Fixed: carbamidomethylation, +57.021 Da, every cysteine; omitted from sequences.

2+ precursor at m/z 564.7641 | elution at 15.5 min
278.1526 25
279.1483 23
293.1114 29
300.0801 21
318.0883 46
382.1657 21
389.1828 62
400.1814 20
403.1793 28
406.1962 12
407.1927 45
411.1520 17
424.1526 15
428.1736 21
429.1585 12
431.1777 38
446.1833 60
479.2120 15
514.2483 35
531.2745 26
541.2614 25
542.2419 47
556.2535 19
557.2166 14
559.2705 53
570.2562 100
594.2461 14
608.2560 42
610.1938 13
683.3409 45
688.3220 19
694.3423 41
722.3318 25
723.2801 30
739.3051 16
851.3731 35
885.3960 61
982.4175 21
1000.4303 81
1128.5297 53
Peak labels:
y2 +MK 278.1526
y3 +E 407.1927
y4 +Y 570.2562
y5 +I 683.3409
y7 +SD 885.3960
y8 +D 1000.4303
b4 446.1833
b5 +I 559.2705
b6 +Y 722.3318
b7 +E 851.3731
b8 +M 982.4175
y3-H2O 389.1828
b4-H2O 428.1736
b4-NH3 429.1585
b5-H2O 541.2614
b5-NH3 542.2419
a5 531.2745
precursor-NH3++ 556.2535
internal-YE 293.1114
internal-IYE 406.1962
internal-YEM 424.1526
internal-DSDI 431.1777
internal-SDIY 479.2120
Best candidate: KDSDIYEMK - confident
PTMs: none | Molecular formula: C48H77N11O18S | Monoisotopic mass: 1127.5169 Da | Explained intensity: 66% | Backbone bonds with an ion: 7 of 8 | Observed mass: 1127.514 Da

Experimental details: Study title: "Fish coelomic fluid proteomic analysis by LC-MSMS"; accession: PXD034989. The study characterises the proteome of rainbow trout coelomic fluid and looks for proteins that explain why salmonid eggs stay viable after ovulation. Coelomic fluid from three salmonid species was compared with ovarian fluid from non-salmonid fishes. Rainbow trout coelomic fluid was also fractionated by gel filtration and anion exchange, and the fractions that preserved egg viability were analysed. Proteolysis was carried out with trypsin. MS used: timsTOF Pro.